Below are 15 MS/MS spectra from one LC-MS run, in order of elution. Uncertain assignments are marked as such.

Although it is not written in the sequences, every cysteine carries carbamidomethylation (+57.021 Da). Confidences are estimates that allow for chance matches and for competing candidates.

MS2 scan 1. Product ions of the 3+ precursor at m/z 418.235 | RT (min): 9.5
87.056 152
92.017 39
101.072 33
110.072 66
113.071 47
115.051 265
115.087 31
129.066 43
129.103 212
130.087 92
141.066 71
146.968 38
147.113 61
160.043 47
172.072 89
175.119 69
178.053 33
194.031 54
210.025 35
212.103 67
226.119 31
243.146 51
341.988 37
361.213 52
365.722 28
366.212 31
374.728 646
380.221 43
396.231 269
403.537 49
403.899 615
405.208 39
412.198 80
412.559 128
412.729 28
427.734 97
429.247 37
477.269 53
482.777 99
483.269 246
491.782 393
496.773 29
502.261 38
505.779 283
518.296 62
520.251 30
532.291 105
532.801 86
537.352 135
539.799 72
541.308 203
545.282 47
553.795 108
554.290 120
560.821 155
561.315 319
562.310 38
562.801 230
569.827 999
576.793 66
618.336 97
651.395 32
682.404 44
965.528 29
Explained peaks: y12^2 (569.827); y10^2 (491.782); y12-NH3^2 (561.315); b1 (115.051); y10-NH3^2 (483.269); y1-H2O (129.103); y12-H2O^2 (560.821); a1 (87.056); precursor-NH3^3 (412.559); b12^2 (553.795); y10-H2O^2 (482.777); y1-NH3 (130.087); b2 (172.072); y11-NH3^2 (532.801); y1 (147.113); y11^3 (361.213); a3 (243.146); b12-NH3^2 (545.282); y7 (682.404); internal-AG (129.066); y12^3 (380.221); y5 (429.247); internal-AG-CO (101.072); internal-PAG (226.119); y10-NH3 (965.528); b10^2 (496.773); b8^2 (412.729)
Top candidate: (+43.01)-AGVGSRPRPAGGK
Conf.: likely

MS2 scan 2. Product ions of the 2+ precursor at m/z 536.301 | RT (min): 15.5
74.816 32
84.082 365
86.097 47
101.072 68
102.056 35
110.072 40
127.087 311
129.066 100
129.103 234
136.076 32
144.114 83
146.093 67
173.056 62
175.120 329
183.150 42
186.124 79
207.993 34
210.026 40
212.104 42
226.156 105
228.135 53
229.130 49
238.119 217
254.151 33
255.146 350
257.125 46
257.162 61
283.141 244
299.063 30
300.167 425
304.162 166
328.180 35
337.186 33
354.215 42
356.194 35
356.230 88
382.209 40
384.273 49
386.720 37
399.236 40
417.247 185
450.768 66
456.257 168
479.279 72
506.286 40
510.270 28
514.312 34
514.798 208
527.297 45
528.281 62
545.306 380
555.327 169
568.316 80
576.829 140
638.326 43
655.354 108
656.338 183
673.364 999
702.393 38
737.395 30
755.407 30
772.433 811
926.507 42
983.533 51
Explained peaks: y5 (673.364); y6 (772.433); b3 (300.167); y4 (545.306); imm(K-NH3) (84.082); b5-H2O^2 (255.146); y1 (175.120); b3-NH3 (283.141); y3 (417.247); y5-NH3 (656.338); y2 (304.162); b6 (655.354); internal-KVQ (356.230); internal-GK (186.124); y8^2 (479.279); imm(Q) (101.072); y7^2 (450.768); y4-NH3 (528.281); internal-VQ (228.135); internal-QQ-CO (229.130); imm(L/I) (86.097); internal-QQ (257.125); b5 (527.297); b6-NH3 (638.326); b4 (399.236); b4-NH3 (382.209); y6^2 (386.720); imm(E) (102.056); b6^2 (328.180); internal-VQQ (356.194); y5^2 (337.186); y6-NH3 (755.407); b5-NH3 (510.270)
Top candidate: (+43.01)-AGKVQQLER
Conf.: likely
Other contenders: AGK(+43.01)VQQLER (long shot)
These differ only in where the modification sits.
Taxon: Candidatus Nitrospira

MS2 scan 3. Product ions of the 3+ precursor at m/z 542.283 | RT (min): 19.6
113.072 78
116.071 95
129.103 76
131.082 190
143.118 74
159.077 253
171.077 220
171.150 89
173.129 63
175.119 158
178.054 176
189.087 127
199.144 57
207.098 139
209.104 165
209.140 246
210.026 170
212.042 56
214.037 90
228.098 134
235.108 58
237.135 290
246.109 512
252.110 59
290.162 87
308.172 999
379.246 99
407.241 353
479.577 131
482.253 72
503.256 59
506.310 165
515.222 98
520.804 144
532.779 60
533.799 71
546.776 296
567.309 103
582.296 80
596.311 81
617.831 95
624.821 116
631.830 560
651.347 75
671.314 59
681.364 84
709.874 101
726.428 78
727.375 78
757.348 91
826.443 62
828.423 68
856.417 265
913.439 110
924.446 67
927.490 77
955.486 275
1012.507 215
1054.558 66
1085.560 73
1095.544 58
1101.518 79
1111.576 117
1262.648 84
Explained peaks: b3 (308.172); b12^2 (631.830); y3-H2O (246.109); b4 (407.241); b5 (506.310); y2 (207.098); y2-H2O (189.087); b11^2 (567.309); b14^2 (709.874); a4 (379.246); b3-H2O (290.162); b13^2 (681.364); b12 (1262.648); y11-H2O (1101.518); a2 (143.118)
Top candidate: VAHVVLEGRGDEVGTS
Conf.: very likely
Matched intensity: 38%; Taxon: Candidatus Nitrospira; Residues whose order the peaks leave open: V1-H3, L6-D11, T15-S16

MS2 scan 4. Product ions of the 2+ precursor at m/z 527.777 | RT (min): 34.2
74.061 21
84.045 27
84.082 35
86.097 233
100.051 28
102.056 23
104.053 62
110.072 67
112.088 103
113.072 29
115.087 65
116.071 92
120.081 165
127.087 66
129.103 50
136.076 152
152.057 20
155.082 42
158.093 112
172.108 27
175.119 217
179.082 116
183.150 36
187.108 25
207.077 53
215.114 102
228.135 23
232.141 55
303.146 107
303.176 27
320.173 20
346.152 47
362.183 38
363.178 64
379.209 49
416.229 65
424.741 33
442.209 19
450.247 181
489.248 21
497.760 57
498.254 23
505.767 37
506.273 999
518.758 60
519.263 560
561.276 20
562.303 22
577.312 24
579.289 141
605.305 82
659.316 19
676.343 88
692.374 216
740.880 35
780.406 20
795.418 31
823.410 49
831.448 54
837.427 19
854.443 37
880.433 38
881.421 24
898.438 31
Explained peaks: precursor-NH3^2 (519.263); imm(L/I) (86.097); y1 (175.119); y6 (692.374); y4 (450.247); imm(F) (120.081); imm(Y) (136.076); y5 (579.289); a1 (179.082); y1-NH3 (158.093); imm(R-NH3) (112.088); y2-NH3 (215.114); b5 (676.343); b4 (605.305); y7-NH3^2 (416.229); b2 (363.178); y2 (232.141); y7-NH3 (831.448); b1 (207.077); b6 (823.410); y3 (379.209); b2-NH3 (346.152); b7 (880.433); y3-NH3 (362.183); y7^2 (424.741); a6 (795.418); imm(E-H2O) (84.045); a4 (577.312); imm(E) (102.056); y5-H2O (561.276); b5-NH3 (659.316)
Top candidate: (+43.01)-YRLEAFGR
Conf.: very likely
Matched intensity: 58%; Taxon: Candidatus Nitrospira; Residues whose order the peaks leave open: none

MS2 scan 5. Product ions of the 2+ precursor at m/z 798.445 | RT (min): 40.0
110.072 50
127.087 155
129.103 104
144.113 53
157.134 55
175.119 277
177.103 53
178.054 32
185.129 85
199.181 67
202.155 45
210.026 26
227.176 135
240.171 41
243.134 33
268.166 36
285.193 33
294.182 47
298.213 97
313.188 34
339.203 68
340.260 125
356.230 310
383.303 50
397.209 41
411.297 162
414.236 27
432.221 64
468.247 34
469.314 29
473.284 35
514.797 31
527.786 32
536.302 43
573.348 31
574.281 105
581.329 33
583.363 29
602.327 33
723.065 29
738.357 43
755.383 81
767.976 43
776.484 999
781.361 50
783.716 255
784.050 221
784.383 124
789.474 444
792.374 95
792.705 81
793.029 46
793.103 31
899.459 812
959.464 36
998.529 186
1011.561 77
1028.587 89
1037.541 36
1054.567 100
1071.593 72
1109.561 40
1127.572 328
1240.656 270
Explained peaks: y8 (899.459); y10 (1127.572); b3 (356.230); y1 (175.119); y11 (1240.656); y9 (998.529); b2 (185.129); b3-NH3 (339.203); a2 (157.134); internal-EVPA (397.209); y10-H2O (1109.561); internal-VPA (268.166); y4 (473.284); b5-NH3 (581.329); y5 (602.327); b4 (469.314); internal-K(+43.01)IE (414.236)
Top candidate: ALK(+43.01)IEVPAEEVAQR
Conf.: very likely
Matched intensity: 36%; Taxon: Candidatus Nitrospira; Residues whose order the peaks leave open: A1-L2, P7-E9, V11-Q13

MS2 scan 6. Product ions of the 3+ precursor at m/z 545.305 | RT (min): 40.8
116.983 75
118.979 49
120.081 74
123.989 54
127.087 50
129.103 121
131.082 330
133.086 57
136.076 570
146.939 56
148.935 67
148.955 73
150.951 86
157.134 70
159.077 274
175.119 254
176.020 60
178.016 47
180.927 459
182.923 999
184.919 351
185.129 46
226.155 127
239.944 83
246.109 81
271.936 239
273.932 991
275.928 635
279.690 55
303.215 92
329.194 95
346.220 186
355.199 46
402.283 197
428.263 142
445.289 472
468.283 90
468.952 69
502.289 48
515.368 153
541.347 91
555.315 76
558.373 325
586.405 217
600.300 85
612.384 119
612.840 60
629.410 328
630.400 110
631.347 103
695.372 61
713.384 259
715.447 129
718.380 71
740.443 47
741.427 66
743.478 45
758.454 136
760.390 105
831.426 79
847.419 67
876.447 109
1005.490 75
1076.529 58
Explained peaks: imm(Y) (136.076); y3 (445.289); a2 (131.082); y5 (629.410); y4 (558.373); b2 (159.077); b7 (713.384); y1 (175.119); y2 (346.220); y3-NH3 (428.263); y6 (758.454); y5-NH3 (612.384); b8 (876.447); internal-PKELYE (760.390); internal-PKELY (631.347); y2-NH3 (329.194); y4-NH3 (541.347); internal-PKEL (468.283); b6 (600.300); b3 (246.109); b9 (1005.490); y6-NH3 (741.427); b7-H2O (695.372); b10 (1076.529); y4^2 (279.690); y6-H2O (740.443); internal-PKE (355.199)
Top candidate: SASPKELYEALVK(+43.01)R
Conf.: very likely
Matched intensity: 42%; Taxon: Candidatus Nitrospira; Residues whose order the peaks leave open: S1-A2, P4-E6

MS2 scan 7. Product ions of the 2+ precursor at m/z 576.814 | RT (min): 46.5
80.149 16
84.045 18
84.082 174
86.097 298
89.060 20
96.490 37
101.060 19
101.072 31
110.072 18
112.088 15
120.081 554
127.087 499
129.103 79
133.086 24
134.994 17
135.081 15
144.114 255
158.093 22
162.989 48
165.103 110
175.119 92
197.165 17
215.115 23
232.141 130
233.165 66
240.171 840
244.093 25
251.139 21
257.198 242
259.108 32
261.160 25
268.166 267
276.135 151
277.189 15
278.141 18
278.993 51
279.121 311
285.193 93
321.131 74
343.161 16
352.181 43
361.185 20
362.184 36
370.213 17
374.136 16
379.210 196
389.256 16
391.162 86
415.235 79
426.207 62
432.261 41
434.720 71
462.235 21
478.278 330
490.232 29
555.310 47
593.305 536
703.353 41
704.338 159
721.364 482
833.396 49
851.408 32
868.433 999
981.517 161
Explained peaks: y7 (868.433); imm(F) (120.081); y5 (593.305); y6 (721.364); y4 (478.278); imm(L/I) (86.097); b2-NH3 (268.166); a1 (144.114); a2 (257.198); y3 (379.210); y8 (981.517); y6-NH3 (704.338); internal-FQ (276.135); y2 (232.141); b2 (285.193); y1 (175.119); internal-FQD (391.162); b3-NH3 (415.235); y7^2 (434.720); internal-LF-CO (233.165); y7-NH3^2 (426.207); y6-H2O^2 (352.181); y6-H2O (703.353); b3 (432.261); y3-NH3 (362.184); y7-NH3 (851.408); imm(Q) (101.072); internal-FQDV (490.232); internal-QD (244.093); internal-LF (261.160); y2-NH3 (215.115); y1-NH3 (158.093); y6^2 (361.185); imm(Q-NH3) (84.045); internal-QDV (343.161); imm(R-NH3) (112.088)
Top candidate: K(+43.01)LFQDVFGR
Conf.: very likely
Matched intensity: 69%; Taxon: Candidatus Nitrospira; Residues whose order the peaks leave open: none

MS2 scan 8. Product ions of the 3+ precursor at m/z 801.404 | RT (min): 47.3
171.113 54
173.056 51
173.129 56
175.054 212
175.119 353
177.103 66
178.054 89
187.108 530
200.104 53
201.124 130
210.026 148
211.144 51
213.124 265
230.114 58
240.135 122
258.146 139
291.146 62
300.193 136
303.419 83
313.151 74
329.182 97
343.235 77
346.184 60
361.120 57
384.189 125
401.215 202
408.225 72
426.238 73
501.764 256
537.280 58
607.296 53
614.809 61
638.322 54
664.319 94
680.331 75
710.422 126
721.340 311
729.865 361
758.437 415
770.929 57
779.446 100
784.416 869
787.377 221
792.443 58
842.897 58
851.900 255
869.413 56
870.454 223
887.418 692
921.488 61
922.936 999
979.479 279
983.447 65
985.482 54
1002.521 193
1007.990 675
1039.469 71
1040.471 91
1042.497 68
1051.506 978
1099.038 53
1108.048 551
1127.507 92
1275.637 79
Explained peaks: y16^2 (922.936); y19^2 (1051.506); y15^2 (887.418); y18^2 (1007.990); y20^2 (1108.048); b2 (187.108); y12^2 (729.865); y1 (175.119); y17^2 (979.479); y14^2 (851.900); y7 (870.454); y13^2 (787.377); y3 (401.215); internal-LSG (258.146); b3 (300.193); internal-LS (201.124); y6 (710.422); y3-NH3 (384.189); internal-LSG-H2O (240.135); internal-SGLA (329.182); y11^2 (680.331); b5-H2O (426.238); y19-H2O^2 (1042.497); y10^2 (614.809); y14-H2O^2 (842.897); internal-LS-CO (173.129); internal-GL (171.113); y8 (985.482); y20-H2O^2 (1099.038); internal-PI (211.144)
Top candidate: SVLSGLAAEDVMSRDCPIVPER at M+1
Conf.: near certain
Matched intensity: 64%; Taxon: Candidatus Nitrospira; Residues whose order the peaks leave open: S1-V2, S13-R14, P17-V19, P20-E21

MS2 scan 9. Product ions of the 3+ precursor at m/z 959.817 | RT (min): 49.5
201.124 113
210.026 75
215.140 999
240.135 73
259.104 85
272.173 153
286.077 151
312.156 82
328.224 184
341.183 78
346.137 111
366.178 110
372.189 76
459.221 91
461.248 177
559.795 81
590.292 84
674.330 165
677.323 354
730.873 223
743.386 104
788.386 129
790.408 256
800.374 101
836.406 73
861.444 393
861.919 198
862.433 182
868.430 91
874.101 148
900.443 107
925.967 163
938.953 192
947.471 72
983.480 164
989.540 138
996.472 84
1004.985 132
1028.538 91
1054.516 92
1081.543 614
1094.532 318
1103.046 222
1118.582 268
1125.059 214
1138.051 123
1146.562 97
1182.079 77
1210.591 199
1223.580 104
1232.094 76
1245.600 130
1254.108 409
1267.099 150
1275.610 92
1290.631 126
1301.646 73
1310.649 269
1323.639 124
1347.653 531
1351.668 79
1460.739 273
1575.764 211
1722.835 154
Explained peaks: b2 (215.140); y13 (1347.653); y8 (861.444); y6 (677.323); y20-NH3^2 (1094.532); y14 (1460.739); y10 (1118.582); y7 (790.408); y14^2 (730.873); y20^2 (1103.046); y15 (1575.764); y16^2 (861.919); y17-NH3^2 (938.953); b3 (328.224); y4 (461.248); y13^2 (674.330); y16 (1722.835); y24-NH3^2 (1267.099); y9 (989.540); y18^2 (1004.985); y15^2 (788.386); y12 (1290.631); y25-NH3^2 (1323.639); y21-NH3^2 (1138.051); internal-LS (201.124); internal-SGNS (346.137); y23-NH3^2 (1223.580); y21^2 (1146.562); y19^2 (1054.516); y24^2 (1275.610); internal-SGN (259.104); y18-NH3^2 (996.472); y5 (590.292); internal-PVD (312.156); y10^2 (559.795); y23^2 (1232.094); internal-LSGN (372.189); y17^2 (947.471)
Top candidate: TILSGNSPVDK(+43.01)FDIGGDEKALSESAQR
Conf.: very likely
Matched intensity: 64%; Taxon: Candidatus Nitrospira; Residues whose order the peaks leave open: T1-I2, G5-N6, G16-D17, S24-R27

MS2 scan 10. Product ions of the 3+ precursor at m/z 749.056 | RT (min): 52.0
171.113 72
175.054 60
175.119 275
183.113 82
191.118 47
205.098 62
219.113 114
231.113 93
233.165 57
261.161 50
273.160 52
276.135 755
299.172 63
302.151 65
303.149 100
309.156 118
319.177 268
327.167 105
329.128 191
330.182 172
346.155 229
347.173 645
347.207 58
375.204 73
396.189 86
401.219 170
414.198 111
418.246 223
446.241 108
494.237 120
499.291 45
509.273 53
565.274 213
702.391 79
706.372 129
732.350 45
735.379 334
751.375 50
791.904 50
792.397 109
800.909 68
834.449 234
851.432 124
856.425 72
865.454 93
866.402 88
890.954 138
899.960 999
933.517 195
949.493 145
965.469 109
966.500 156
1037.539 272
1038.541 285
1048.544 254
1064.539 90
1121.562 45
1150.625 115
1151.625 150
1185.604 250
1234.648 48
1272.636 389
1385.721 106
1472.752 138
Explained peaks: y17^2 (899.960); b3 (276.135); b4 (347.173); y12 (1272.636); y7 (735.379); y1 (175.119); a4 (319.177); y10 (1048.544); y11 (1185.604); y8 (834.449); a5 (418.246); y5 (565.274); y9 (933.517); y18^2 (949.493); y17-H2O^2 (890.954); y14 (1472.752); y16^2 (851.432); y4 (494.237); internal-PTQ-H2O (309.156); y3^2 (219.113); internal-PTQS (414.198); y15-NH3^2 (792.397); b5 (446.241); y13 (1385.721); internal-PTQ (327.167); internal-GFAV (375.204); internal-AV (171.113); y15^2 (800.909); internal-GIAG (299.172); internal-GF (205.098); y15-H2O^2 (791.904)
Top candidate: AGFAVPTQSLSHDVVGIAGFDR at M+1
Conf.: near certain
Matched intensity: 67%; Taxon: Candidatus Nitrospira; Residues whose order the peaks leave open: A1-F3, G16-I17, F20-D21

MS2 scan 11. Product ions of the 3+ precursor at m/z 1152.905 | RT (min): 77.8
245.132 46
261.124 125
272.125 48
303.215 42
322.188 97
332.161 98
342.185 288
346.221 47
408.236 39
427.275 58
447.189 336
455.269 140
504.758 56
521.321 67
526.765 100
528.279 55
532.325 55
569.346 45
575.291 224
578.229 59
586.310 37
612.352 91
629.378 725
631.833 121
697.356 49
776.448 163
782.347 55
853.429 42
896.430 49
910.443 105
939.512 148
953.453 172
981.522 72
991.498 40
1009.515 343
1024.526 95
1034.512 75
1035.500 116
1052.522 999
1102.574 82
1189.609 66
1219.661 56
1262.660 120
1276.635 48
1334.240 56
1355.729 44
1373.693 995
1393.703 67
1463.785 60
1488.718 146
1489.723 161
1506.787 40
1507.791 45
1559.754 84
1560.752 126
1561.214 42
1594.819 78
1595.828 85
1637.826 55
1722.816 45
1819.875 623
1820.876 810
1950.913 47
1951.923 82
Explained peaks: b9 (1052.522); y11 (1373.693); y15 M+1 (1820.876); y5 (629.378); y15 (1819.875); internal-PYAD (447.189); internal-PIM (342.185); b10^2 (575.291); b8 (953.453); y6 (776.448); y12 M+1 (1489.723); y7 (939.512); y12 (1488.718); internal-PIML (455.269); y13 M+1 (1560.752); internal-PY (261.124); b11^2 (631.833); b11 (1262.660); b9-NH3 (1035.500); y15^2 (910.443); b9^2 (526.765); internal-PYA (332.161); y2 (322.188); a9 (1024.526); y5-NH3 (612.352); y13 (1559.754); y8 (1102.574); y16 M+1 (1951.923); b9-H2O (1034.512); b12 (1393.703); b4 (521.321); y9 (1189.609); b14 (1637.826); y4 (532.325); b7 (896.430); b12^2 (697.356); y10 (1276.635); internal-DGV (272.125); y16 (1950.913); internal-IM (245.132); y14 (1722.816); b13 M+1 (1507.791); b13 (1506.787); b3 (408.236); internal-PIMLM (586.310)
Top candidate: K(+43.01)VHIMEDGVPIMLMPYADPSSYYFPPIFR
Conf.: very likely
Matched intensity: 86%; Taxon: Candidatus Nitrospira; Residues whose order the peaks leave open: K1-H3, M5-D7, P26-I27, F28-R29

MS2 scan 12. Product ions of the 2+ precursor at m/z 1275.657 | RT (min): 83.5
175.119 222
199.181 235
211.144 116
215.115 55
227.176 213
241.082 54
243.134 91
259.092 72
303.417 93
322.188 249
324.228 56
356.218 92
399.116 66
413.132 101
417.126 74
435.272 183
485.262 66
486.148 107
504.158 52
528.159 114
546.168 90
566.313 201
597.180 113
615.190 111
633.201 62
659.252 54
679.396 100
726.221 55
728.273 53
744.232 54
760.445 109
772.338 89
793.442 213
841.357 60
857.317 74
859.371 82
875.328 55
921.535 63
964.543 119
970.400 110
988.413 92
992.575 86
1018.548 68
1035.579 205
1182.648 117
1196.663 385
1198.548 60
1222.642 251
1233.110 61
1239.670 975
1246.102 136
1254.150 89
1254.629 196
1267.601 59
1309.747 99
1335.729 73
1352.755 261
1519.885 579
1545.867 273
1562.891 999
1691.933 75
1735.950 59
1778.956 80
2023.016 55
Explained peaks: y13 (1562.891); y10 (1239.670); y13-NH3 (1545.867); y11 (1352.755); y10-NH3 (1222.642); y2 (322.188); a2 (199.181); y1 (175.119); y6 (793.442); b2 (227.176); y8 (1035.579); y4 (566.313); y3 (435.272); y7 (964.543); y9 (1182.648); internal-PL (211.144); b9-H2O (970.400); y5 (679.396); b3 (356.218); b9 (988.413); internal-LE (243.134); b7 (772.338); b8 (859.371); y15 (1778.956); y14 (1691.933); internal-EGDD (417.126); y11-NH3 (1335.729); internal-EE (259.092); y8-NH3 (1018.548); b4 (485.262); b8-H2O (841.357); b11 (1198.548); internal-PLI (324.228); internal-EE-H2O (241.082)
Top candidate: LLEEGDDSEPLIGFAK(+43.01)NLMIFR
Conf.: very likely
Matched intensity: 65%; Taxon: Candidatus Nitrospira; Residues whose order the peaks leave open: G5-D7, P10-L11

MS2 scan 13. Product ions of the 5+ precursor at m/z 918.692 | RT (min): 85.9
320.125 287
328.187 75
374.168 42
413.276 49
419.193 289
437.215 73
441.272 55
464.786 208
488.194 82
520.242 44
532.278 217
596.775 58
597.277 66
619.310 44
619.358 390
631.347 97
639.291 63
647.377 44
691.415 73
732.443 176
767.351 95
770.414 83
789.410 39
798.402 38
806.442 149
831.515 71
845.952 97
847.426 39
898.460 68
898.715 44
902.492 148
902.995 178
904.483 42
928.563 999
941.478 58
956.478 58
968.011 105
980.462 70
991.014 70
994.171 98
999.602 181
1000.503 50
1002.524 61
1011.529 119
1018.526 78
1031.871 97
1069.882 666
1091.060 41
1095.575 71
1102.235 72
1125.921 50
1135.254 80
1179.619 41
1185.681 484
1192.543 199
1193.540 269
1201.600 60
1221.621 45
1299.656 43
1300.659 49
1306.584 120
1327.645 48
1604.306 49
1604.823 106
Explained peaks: y8 (928.563); b28^3 (1069.882); y10 (1185.681); y5 (619.358); y8^2 (464.786); y9 (999.602); b16^2 M+1 (902.995); y6 (732.443); b7 (806.442); b16^2 (902.492); b18^2 (1011.529); b17^2 (968.011); b26^3 (994.171); b15^2 (845.952); b27^3 (1031.871); b30^3 (1135.254); b9 (1018.526); b3 (328.187); b6 (691.415); b29^3 (1102.235); y7 (831.515); b18-H2O^2 (1002.524); b25^3 (956.478); b4 (441.272); b9-H2O (1000.503); b28^2 (1604.306); a4 (413.276); b14^2 (789.410)
Top candidate: LVDILHDPDQRFAGLLMSWTESGERLINPVWAPVLPVFTR at M+1
Conf.: likely
Other contenders: LVDILHDPDQRFAGLLMSWTESGERLIN(+0.98)PVWAPVLPVFTR (long shot)
The extra dalton could be deamidation or an isotope peak.
Taxon: Candidatus Nitrospira

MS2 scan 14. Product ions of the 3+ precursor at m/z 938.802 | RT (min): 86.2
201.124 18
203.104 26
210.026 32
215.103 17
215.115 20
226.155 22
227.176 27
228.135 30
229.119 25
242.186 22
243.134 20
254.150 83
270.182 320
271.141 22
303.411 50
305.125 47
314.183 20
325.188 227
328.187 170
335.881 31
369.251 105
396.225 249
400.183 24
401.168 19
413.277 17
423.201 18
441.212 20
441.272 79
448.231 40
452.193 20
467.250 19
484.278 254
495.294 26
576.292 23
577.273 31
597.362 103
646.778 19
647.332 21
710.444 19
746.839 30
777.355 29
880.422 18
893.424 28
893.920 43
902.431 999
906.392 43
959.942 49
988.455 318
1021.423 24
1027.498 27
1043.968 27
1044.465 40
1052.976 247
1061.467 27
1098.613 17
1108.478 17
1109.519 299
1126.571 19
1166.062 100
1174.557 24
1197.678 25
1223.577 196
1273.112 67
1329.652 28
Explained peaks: y15^2 (902.431); b2 (270.182); y17^2 (988.455); y19^2 (1109.519); b4 (484.278); y18^2 (1052.976); y21^2 (1223.577); internal-LVD (328.187); b3 (369.251); b5 (597.362); y20^2 (1166.062); internal-LVDI (441.272); y22^2 (1273.112); y16^2 (959.942); y15-NH3^2 (893.920); y7 (906.392); y18-NH3^2 (1044.465); y3 (448.231); y4 (577.273); y12^2 (746.839); y6 (777.355); y23^2 (1329.652); y15-H2O^2 (893.424); y18-H2O^2 (1043.968); internal-IL (227.176); internal-DI (229.119); y8 (1021.423); a2 (242.186); internal-LE (243.134); y10^2 (646.778); b6 (710.444); internal-LS (201.124); internal-VD (215.103)
Top candidate: (+43.01)-LLVDILEGDPTLSIRDDEAEESWR
Conf.: very likely
Matched intensity: 76%; Taxon: Candidatus Nitrospira; Residues whose order the peaks leave open: P10-L12, S13-I14, R15-D16, A19-E20, S22-R24

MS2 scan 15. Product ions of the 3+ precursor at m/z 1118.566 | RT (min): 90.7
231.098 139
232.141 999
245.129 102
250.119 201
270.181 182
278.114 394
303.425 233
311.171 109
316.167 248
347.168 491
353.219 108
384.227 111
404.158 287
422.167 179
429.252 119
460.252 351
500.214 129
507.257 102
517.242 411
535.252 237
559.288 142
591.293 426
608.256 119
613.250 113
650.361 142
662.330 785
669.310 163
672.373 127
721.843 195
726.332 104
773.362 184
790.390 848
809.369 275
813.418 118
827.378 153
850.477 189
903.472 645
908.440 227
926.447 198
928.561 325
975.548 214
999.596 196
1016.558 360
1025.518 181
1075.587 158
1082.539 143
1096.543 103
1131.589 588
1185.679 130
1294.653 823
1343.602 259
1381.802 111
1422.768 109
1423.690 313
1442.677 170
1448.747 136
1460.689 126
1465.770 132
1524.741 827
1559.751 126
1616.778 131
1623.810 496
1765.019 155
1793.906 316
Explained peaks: y2 (232.141); y7 (790.390); y13 (1524.741); y11 (1294.653); y6 (662.330); y8 (903.472); y10 (1131.589); y14 (1623.810); y3 (347.168); y5 (591.293); b5-H2O (517.242); b2 (278.114); y9 (1016.558); y4 (460.252); y16 (1793.906); y12 (1423.690); b4-H2O (404.158); internal-AMI (316.167); b5 (535.252); a2 (250.119); y7-NH3 (773.362); internal-VGI (270.181); b4 (422.167); b14-H2O (1442.677); internal-PVVDEE (669.310); internal-TE (231.098); b16 (1616.778); b14 (1460.689); b15 (1559.751); b8-NH3 (813.418); a5 (507.257)
Top candidate: NYGSLPVVDEEGTVVGIVTEYDLLQAMIDGR at M+1
Conf.: near certain
Matched intensity: 69%; Taxon: Candidatus Nitrospira; Residues whose order the peaks leave open: N1-Y2, G3-S4, P6-V14, G30-R31

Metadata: The specimen is from Candidatus Nitrospira inopinata. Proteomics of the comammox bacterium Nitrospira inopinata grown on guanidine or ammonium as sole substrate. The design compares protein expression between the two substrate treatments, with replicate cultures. Cells lysed in urea/thiourea, reduced with DTT, alkylated with iodoacetamide, trypsin digested, desalted on C18 ZipTips; nanoLC-MS on Q Exactive HF, Orbitrap MS 350-1550 m/z at 120,000 resolution. The digest was prepared with trypsin. Tandem mass spectra were obtained on Q Exactive HF by means of HCD fragmentation.